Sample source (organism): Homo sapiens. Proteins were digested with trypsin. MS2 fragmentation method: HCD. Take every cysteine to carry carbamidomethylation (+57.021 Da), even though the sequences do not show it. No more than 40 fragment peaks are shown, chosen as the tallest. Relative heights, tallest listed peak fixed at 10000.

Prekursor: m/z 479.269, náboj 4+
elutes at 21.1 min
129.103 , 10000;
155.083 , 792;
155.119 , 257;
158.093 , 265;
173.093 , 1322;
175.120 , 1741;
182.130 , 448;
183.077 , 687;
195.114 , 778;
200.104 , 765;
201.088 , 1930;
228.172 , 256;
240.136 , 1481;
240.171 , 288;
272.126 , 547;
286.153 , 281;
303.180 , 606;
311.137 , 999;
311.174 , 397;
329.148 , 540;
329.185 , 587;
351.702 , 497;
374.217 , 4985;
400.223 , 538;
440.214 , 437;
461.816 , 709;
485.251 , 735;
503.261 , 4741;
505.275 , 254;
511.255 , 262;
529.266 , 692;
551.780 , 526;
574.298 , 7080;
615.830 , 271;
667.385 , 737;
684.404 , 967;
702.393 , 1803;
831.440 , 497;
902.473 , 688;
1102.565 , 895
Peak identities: 175.120: y1, 303.180: y2, 374.217: y3, 503.261: y4, 574.298: y5, 702.393: y6, 351.702: y6(2+), 831.440: y7, 902.473: y8, 1102.565: y10, 551.780: y10(2+), 615.830: y11(2+), 129.103: b2(2+), 684.404: b6, 158.093: y1-NH3, 286.153: y2-NH3, 485.251: y4-H2O, 240.171: b2-NH3, 667.385: b6-NH3, 173.093: internal EA-CO, 183.077: internal EA-H2O, 200.104: internal AQ, 201.088: internal EA, 228.172: internal VK, 272.126: internal AEA, 311.137: internal EAQ-H2O, 311.174: internal KEA-H2O, 329.148: internal EAQ, 329.185: internal KEA, 400.223: internal KAEA
Match: KKEAQVKAEAEKAEAQR (99%)
Modifications: none
Calculated mass: 1913.0330 Da
Matched intensity: 88%
From protein: Guanylate-binding protein 5 (GBP5, Q96PP8)
Precursor neutral mass: 1913.047 Da